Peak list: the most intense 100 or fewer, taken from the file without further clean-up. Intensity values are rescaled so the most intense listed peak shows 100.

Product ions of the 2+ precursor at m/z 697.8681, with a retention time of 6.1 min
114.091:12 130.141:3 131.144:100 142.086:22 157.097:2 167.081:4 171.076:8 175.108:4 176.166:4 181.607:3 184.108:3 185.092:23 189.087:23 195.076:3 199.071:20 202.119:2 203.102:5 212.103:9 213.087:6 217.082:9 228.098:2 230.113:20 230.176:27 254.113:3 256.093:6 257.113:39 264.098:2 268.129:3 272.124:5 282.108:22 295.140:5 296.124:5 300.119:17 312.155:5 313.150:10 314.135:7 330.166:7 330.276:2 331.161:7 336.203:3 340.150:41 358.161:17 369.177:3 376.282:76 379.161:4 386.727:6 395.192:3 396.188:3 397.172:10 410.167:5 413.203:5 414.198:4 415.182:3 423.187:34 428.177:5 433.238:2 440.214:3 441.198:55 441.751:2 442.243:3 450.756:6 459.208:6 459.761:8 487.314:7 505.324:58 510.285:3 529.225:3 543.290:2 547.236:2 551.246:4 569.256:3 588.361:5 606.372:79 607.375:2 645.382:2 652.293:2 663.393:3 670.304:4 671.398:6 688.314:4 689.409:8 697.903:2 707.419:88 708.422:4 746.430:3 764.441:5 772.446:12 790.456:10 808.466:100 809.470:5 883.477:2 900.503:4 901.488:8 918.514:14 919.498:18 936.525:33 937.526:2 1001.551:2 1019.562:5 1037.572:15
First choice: [Acetyl]-VDTTQTTTEK[TMT6plex]
Estimated probability: 99%
Modifications: acetylation on the N-terminus and a TMT 6/10/11-plex tag on K10
Share of listed intensity explained: 76%
Cleavages seen: 9 of 9
Source protein: PTS system mannose-specific EIID component (manZ, P69807)
Neutral mass: 1393.722 Da
Identified fragments: a1+ at 114.091; reporter ion at 130.141; reporter ion at 131.144; b1+ at 142.086; internal-TT-CO at 175.108; internal-TT-H2O at 185.092; internal-DT-CO at 189.087; internal-DT-H2O at 199.071; internal-TQ-CO at 202.119; internal-TT at 203.102; internal-TQ-H2O at 212.103; internal-DT at 217.082; internal-TQ at 230.113; b2+ at 257.113; internal-TTQ-H2O at 313.150; a3+ at 330.166; internal-TTQ at 331.161; b3-H2O+ at 340.150; b3+ at 358.161; y1+ at 376.282; b4-H2O+ at 441.198; b4+ at 459.208; y6-H2O++ at 459.761; y2-H2O+ at 487.314; y2+ at 505.324; y7-H2O++ at 510.285; b5-H2O+ at 569.256; y3-H2O+ at 588.361; y3+ at 606.372; y3+ isotope at 607.375; b6-H2O+ at 670.304; b6+ at 688.314; y4-H2O+ at 689.409; y4+ at 707.419; y4+ isotope at 708.422; y5-H2O+ at 790.456; y5+ at 808.466; y5+ isotope at 809.470; y6-H2O+ at 918.514; y6-NH3+ at 919.498; y6+ at 936.525; y6+ isotope at 937.526; y7-H2O+ at 1019.562; y7+ at 1037.572

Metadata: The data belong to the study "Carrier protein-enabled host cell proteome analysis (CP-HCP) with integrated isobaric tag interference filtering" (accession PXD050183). Species sampled: Escherichia coli. Experimental condition: strain: DH5-alpha; material: cell lysate digest; medium: LB broth. The protein sample was treated with trypsin for digestion. The mass spectrometer used was Orbitrap Fusion, with HCD as the fragmentation method.